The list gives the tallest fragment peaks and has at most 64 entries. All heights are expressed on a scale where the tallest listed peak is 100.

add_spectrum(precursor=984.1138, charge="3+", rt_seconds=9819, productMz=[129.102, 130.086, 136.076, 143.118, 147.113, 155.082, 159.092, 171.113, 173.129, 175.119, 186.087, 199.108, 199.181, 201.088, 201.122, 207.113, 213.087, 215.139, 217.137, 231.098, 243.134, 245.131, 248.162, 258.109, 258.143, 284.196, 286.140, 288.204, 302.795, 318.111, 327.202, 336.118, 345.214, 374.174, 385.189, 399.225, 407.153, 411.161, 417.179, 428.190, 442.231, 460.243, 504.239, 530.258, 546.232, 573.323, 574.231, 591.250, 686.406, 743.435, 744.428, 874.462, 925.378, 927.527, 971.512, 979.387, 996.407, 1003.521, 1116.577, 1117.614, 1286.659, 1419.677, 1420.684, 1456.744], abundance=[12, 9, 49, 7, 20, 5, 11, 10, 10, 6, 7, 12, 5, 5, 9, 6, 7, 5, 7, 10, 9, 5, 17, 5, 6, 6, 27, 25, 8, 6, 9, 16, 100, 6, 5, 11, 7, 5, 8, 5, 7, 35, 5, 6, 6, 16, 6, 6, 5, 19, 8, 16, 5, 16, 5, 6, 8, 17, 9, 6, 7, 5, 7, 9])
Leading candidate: AGQGNYGYNAATEAYGDMIEMGILDPTK
Probability correct: 0.99
Elemental formula: C127H192N32O45S2
Share of listed intensity explained: 72%
Cleavages seen: 15 of 27
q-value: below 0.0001
Organism: Proteus mirabilis
Observed mass: 2949.320 Da
What each peak is: 129.10 (y1-H2O); 130.09 (y1-NH3); 136.08 (immonium Y); 143.12 (internal GI-CO); 147.11 (y1); 171.11 (internal GI); 186.09 (internal GQ); 199.11 (internal PT); 201.09 (internal EA); 213.09 (internal DP); 215.14 (internal IE-CO); 217.14 (internal MI-CO); 231.10 (internal TE); 243.13 (internal IE); 245.13 (internal MI); 248.16 (y2); 284.20 (internal GIL); 318.11 (internal EMG); 327.20 (y3-H2O); 336.12 (internal YGD); 345.21 (y3); 374.17 (internal MIE); 407.15 (internal AYGD); 411.16 (b5-NH3); 417.18 (internal GDMI); 428.19 (b5); 442.23 (y4-H2O); 460.24 (y4); 573.32 (y5); 574.23 (b6-NH3); 591.25 (b6); 686.41 (y6); 743.44 (y7); 874.46 (y8); 925.38 (b9); 979.39 (b10-NH3); 996.41 (b10); 1003.52 (y9); 1116.58 (y10); 1419.68 (y13); 1420.68 (y13 M+1)
Probable second peptide in the scan: GDLIIGINNMPIGSLGDLR (2+), giving 175.12 (y1); 286.14 (b3); 288.20 (y2); 399.23 (b4); 927.53 (y9); 1286.66 (y12)

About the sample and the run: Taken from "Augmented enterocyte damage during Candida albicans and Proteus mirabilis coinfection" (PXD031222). The study covers Candida albicans and Proteus mirabilis HI4320. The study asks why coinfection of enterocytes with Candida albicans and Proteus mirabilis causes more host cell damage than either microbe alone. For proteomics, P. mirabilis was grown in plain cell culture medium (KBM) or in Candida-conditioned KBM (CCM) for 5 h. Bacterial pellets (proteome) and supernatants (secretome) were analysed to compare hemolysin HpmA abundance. Sample details: strain: HI4320; medium: KBM cell culture medium; treatment: none (unconditioned medium); time: 5 h. Proteins were proteolysed with trypsin. MS instrument: Q Exactive HF.